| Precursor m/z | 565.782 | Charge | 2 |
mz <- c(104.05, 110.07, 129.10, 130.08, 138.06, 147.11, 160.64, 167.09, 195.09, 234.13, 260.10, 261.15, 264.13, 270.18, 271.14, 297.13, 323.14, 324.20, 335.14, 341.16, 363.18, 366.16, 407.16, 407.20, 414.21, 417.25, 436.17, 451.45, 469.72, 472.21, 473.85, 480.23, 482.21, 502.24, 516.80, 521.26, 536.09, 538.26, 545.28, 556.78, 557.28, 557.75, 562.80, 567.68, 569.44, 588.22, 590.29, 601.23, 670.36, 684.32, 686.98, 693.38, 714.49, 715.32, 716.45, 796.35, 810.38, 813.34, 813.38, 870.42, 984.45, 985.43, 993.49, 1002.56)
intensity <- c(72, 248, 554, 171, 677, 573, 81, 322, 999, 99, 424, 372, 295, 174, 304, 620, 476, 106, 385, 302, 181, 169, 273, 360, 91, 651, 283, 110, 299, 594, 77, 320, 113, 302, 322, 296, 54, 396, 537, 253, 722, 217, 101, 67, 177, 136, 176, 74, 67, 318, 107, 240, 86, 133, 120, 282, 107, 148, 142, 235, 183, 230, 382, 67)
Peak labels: 147.11 -> y1; 261.15 -> y2; 417.25 -> y4; 693.38 -> y6; 993.49 -> y9; 195.09 -> b2; 323.14 -> b3; 601.23 -> b5; 813.38 -> b7; 407.20 -> b7^2; 870.42 -> b8; 984.45 -> b9; 129.10 -> y1-H2O; 130.08 -> y1-NH3; 796.35 -> b7-NH3; 167.09 -> a2; 556.78 -> precursor-H2O^2; 557.28 -> precursor-NH3^2; 270.18 -> int(LVG); 271.14 -> int(VGN); 407.16 -> int(QDY); 110.07 -> immonium H
Possible identities:
1. HGQDYLVGNK	99%
Modified residues: none | Chemical formula: C49H75N15O16 | Calculated mass: 1129.5516 Da | Intensity explained: 46% | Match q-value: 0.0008 | Measured neutral mass: 1129.549 Da | Termini: one end was not made by the enzyme | Order not shown by the fragments: none

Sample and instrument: This sample is of Homo sapiens origin. Conditions of this sample: strain: HepaRG; material: differentiated HepaRG cells. Peptides were generated by digestion with trypsin. Instrument used: 6550 iFunnel Q-TOF LC/MS.